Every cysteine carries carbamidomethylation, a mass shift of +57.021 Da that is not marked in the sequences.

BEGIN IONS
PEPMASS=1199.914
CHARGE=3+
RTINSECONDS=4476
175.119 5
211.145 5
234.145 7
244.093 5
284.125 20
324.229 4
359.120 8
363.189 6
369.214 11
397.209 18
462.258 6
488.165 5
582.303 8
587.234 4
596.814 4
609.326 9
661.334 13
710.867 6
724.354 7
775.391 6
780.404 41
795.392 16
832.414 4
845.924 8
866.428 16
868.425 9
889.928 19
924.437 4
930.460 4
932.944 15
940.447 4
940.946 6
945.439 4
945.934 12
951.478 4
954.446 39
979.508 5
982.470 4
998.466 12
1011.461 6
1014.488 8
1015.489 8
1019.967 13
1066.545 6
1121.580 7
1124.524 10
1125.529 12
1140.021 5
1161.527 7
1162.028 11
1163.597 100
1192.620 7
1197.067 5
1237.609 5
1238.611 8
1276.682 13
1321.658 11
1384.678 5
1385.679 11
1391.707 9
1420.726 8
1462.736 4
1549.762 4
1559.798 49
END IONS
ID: (+43.01)-PLLEKSHCIAEVENDEMPADLPSLAADFVESK
Match confidence: 80%
Other possibilities: PLLEK(+43.01)SHCIAEVENDEMPADLPSLAADFVESK, 20%
Protein match: Albumin (ALB, P02768)
Location: 306-337
Neutral mass: 3596.720 Da
Peak annotations (top candidate): 234.145 is y2; 363.189 is y3; 462.258 is y4; 609.326 is y5; 724.354 is y6; 795.392 is y7; 866.428 is y8; 979.508 is y9; 1066.545 is y10; 1163.597 is y11; 582.303 is y11(2+); 1276.682 is y12; 1391.707 is y13; 1462.736 is y14; 1559.798 is y15; 780.404 is y15(2+); 845.924 is y16(2+); 1121.580 is b9; 1192.620 is b10; 596.814 is b10(2+); 1321.658 is b11; 661.334 is b11(2+); 1420.726 is b12; 710.867 is b12(2+); 1549.762 is b13; 775.391 is b13(2+); 832.414 is b14(2+); 889.928 is b15(2+); 954.446 is b16(2+); 1019.967 is b17(2+); 1161.527 is b20(2+); 945.439 is b16-H2O(2+); 945.934 is b16-NH3(2+); 1011.461 is b17-NH3(2+); 211.145 is internal-LP; 244.093 is internal-EN; 284.125 is internal-PAD; 359.120 is internal-END; 369.214 is internal-PSLA; 397.209 is internal-PADL; 488.165 is internal-ENDE; 1162.028 is b20(2+) iso1

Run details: The origin of the sample is Homo sapiens. Sample details: clinical group: histologically normal; time: adult; material: kidney; extract: basic reversed-phase peptide fractionation; method: basic reversed-phase fractionation, LTQ Orbitrap Velos; fraction: 23. Digestion protease: trypsin. Frag. method: HCD.